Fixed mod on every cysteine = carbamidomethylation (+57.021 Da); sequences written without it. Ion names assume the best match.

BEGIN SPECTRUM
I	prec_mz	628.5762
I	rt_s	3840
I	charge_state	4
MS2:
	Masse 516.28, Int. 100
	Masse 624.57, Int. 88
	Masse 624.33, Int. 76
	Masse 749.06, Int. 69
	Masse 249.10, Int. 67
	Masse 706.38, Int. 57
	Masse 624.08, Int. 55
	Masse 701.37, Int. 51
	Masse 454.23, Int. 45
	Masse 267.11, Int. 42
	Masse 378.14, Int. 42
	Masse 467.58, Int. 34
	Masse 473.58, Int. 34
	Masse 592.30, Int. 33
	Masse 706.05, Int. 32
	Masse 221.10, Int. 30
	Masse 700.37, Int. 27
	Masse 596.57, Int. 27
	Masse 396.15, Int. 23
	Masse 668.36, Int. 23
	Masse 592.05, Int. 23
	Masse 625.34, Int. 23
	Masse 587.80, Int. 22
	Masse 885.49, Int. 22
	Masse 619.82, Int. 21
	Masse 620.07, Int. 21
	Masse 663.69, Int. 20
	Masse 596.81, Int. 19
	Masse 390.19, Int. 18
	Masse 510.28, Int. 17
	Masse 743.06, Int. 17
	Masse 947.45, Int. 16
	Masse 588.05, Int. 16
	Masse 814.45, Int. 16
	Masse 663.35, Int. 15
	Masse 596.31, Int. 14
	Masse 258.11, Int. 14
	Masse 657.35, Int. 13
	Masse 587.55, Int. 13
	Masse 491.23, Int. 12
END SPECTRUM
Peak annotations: y7++ = 454.23 | y12+++ = 516.28 | y15+++ = 625.34 | y16+++ = 668.36 | y17+++ = 706.05 | y18+++ = 749.06 | y19++++ = 596.31 | b2 = 267.11 | b3 = 396.15 | b2-H2O = 249.10 | b3-H2O = 378.14 | b4-H2O = 491.23 | b8-H2O = 947.45 | prec-H2O++++ = 624.08 | prec-NH3++++ = 624.33 | y19++++ iso1 = 596.57 | y19++++ iso2 = 596.81 | prec-NH3++++ iso1 = 624.57
ID: EHEIEVIDQRLIEARRMMDK
Estimated confidence: 90%
Mods: none
Monoisotopic mass: 2510.2734 Da
Precursor mass error: +0.9 ppm
Backbone bonds with an ion: 7 of 19
Protein match: YEATS domain-containing protein 2 (YEATS2, Q9ULM3)
Taxon: Homo sapiens
Measured neutral mass: 2510.276 Da

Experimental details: The sample was sourced from Homo sapiens. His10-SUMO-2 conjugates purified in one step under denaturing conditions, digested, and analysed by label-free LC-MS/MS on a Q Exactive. Sample conditions: strain: U2OS; treatment: untreated; time: 0 h; extract: His10-SUMO-2 conjugate purification (denaturing). The digest was prepared with trypsin. Note that fragmentation was by HCD.